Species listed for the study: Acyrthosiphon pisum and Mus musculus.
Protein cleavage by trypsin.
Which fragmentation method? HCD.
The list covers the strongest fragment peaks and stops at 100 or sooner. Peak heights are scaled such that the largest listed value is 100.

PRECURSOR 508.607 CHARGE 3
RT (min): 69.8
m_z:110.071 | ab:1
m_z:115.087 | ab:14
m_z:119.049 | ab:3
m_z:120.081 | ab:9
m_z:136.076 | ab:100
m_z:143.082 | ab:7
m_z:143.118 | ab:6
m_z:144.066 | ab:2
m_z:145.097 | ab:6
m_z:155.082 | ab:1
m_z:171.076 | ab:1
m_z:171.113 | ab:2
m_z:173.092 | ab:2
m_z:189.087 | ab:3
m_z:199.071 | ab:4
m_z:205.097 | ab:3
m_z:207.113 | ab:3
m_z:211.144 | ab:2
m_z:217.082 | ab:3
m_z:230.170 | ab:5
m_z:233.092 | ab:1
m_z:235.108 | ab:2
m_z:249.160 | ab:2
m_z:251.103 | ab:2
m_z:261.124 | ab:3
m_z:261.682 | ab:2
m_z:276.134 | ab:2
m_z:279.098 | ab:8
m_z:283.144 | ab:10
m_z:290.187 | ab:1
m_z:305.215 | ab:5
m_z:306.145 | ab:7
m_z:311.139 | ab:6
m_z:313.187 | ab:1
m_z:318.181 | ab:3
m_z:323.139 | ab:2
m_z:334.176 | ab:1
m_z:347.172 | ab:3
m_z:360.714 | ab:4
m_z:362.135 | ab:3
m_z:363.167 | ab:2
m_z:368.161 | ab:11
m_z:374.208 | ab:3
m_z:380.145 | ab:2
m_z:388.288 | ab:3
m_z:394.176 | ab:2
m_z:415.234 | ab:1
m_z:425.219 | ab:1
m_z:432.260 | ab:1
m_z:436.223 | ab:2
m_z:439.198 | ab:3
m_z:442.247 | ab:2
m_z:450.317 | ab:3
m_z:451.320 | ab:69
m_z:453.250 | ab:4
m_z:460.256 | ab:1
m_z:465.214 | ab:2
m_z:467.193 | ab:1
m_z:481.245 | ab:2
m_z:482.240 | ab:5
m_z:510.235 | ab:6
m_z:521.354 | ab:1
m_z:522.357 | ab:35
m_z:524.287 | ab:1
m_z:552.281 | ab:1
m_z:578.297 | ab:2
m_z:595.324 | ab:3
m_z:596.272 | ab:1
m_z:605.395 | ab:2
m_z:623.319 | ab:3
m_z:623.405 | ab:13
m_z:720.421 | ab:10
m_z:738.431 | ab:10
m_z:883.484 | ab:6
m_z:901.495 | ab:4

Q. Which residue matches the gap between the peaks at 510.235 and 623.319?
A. Between the peaks lies a gap of 113.084, matching leucine or isoleucine (L/I), for which the residue mass is 113.084.

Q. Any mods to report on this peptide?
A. Yes, it has a TMTpro tag on K11.

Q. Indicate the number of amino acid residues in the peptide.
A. The peptide has 11 residues.

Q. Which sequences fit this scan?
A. AAYFGIYDTAK[+304.2071] (99%)

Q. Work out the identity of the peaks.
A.
a2	115.087
imm(F)	120.081
imm(Y)	136.076
b2	143.082
int. GI-CO	143.118
int. TA-CO	145.097
int. TA-H2O	155.082
int. GI	171.113
int. TA	173.092
int. DT-CO	189.087
int. DT-H2O	199.071
int. FG	205.097
int. AY-CO	207.113
int. DT	217.082
int. AY	235.108
int. YD-CO	251.103
y2++	261.682
int. YD	279.098
int. YF-CO	283.144
whole tag	305.215
b3	306.145
int. YF	311.139
int. FGI	318.181
int. GIY	334.176
y4-H2O++	360.714
int. YDT-H2O	362.135
int. YFG	368.161
int. YDT	380.145
int. AYFG	439.198
y5-H2O++	442.247
y1	451.320
int. YFGI	481.245
a5	482.240
b5	510.235
y2	522.357
a6	595.324
y3-H2O	605.395
b6	623.319
y3	623.405
y4-H2O	720.421
y4	738.431
y5-H2O	883.484
y5	901.495

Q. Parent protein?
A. ADP/ATP translocase 2 (Slc25a5, P51881, Mus musculus), residues 189 to 199.

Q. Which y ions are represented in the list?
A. y1, y2, y3, y4 and y5.

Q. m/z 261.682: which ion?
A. The peak at m/z 261.682 is assigned to y2++, which represents the last 2 residues (AK), charge 2+.

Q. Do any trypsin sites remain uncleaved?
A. Zero missed sites.